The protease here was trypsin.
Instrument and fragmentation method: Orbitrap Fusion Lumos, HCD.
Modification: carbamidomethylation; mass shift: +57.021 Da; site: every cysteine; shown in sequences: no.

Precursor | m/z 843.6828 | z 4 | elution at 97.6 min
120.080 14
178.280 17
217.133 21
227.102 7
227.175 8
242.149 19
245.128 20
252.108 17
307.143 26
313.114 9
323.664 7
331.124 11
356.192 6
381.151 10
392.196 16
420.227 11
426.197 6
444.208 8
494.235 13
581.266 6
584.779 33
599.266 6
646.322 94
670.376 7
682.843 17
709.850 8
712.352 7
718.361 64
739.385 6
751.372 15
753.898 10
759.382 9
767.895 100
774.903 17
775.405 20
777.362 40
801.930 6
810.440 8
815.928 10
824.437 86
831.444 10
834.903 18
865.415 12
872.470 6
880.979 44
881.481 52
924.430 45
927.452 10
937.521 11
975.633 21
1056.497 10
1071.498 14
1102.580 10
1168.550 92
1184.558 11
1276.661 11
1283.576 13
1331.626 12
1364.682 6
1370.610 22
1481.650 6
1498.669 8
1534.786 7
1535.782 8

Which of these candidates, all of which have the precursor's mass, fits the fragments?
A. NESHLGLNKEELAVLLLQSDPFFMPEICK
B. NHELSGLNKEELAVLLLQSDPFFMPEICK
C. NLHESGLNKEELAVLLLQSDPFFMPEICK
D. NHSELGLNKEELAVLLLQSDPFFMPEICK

B. Series b and y, matched ions: 25 for A, 27 for B, 25 for C and 25 for D.

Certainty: 99%
Matched peaks: {"120.08": "imm. F", "217.13": "internal-PF-CO", "227.10": "internal-PE", "227.18": "internal-LL", "242.15": "internal-LQ", "245.13": "internal-PF", "252.11": "b(2)", "307.14": "y(2)", "313.11": "internal-QSD-H2O", "323.66": "y(5)^2", "331.12": "internal-QSD", "381.15": "b(3)", "392.20": "internal-PFF", "420.23": "y(3)", "444.21": "internal-LQSD", "494.24": "b(4)", "581.27": "b(5)", "584.78": "y(9)^2", "646.32": "y(5)", "682.84": "b(12)^2", "709.85": "b(13)-NH3^2", "718.36": "b(13)^2", "751.37": "b(7)", "759.38": "b(14)-NH3^2", "767.90": "b(14)^2", "777.36": "y(6)", "815.93": "b(15)-NH3^2", "824.44": "b(15)^2", "865.42": "b(8)", "872.47": "b(16)-NH3^2", "880.98": "b(16)^2", "881.48": "b(16)^2 isotope", "924.43": "y(7)", "937.52": "b(17)^2", "1071.50": "y(8)", "1102.58": "b(20)^2", "1168.55": "y(9)", "1283.58": "y(10)", "1364.68": "b(12)", "1370.61": "y(11)", "1481.65": "y(12)-NH3", "1498.67": "y(12)", "1534.79": "b(14)", "1535.78": "b(14) isotope"}